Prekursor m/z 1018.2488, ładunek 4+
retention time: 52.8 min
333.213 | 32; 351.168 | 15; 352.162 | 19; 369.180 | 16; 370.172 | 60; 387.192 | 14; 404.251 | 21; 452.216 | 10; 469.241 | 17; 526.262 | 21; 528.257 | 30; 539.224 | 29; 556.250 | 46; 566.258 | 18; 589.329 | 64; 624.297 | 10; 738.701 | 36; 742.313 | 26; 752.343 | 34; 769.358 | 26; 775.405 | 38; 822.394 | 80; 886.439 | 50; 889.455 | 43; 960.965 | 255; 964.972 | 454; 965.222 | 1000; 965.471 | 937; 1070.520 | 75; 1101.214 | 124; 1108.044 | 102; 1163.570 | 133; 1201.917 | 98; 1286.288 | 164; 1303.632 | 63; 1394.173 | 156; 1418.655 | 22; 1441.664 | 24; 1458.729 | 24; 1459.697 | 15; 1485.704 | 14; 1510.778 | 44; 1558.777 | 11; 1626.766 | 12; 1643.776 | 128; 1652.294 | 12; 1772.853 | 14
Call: VNPGTNWGESLKPGPQQNWAHKPQDNNVSNWGGAASVK
ID confidence: 90%
Elemental formula: C178H265N55O56; Precursor mass error: +2.0 ppm; Intensity explained: 78%; From protein: Trinucleotide repeat-containing gene 6C protein (Tnrc6c, Q3UHC0); Protein positions: 649-686; Species: Mus musculus
Fragment annotation:
y3: 333.213
b4-NH3: 351.168
int. NPGT: 370.172
y4: 404.251
b5-NH3: 452.216
b5: 469.241
int. PGTNW: 556.250
b6-NH3: 566.258
y7: 589.329
b7-NH3: 752.343
b7: 769.358
y8: 775.405
y16++: 822.394
y17++: 886.439
y9: 889.455
y36++++: 964.972
y36++++ iso1: 965.222
y36++++ iso2: 965.471
y31+++: 1101.214
y36+++: 1286.288
y13: 1303.632
y26++: 1394.173
y14: 1418.655
y16-NH3: 1626.766
y16: 1643.776
b17-H2O: 1772.853

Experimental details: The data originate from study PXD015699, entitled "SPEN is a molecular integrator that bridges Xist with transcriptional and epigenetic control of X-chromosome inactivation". The material is from Mus musculus. The sample: material: nuclear extract; extract: GFP-trap immunoprecipitate. Digestion: trypsin. Setup: Q Exactive HF-X, HCD.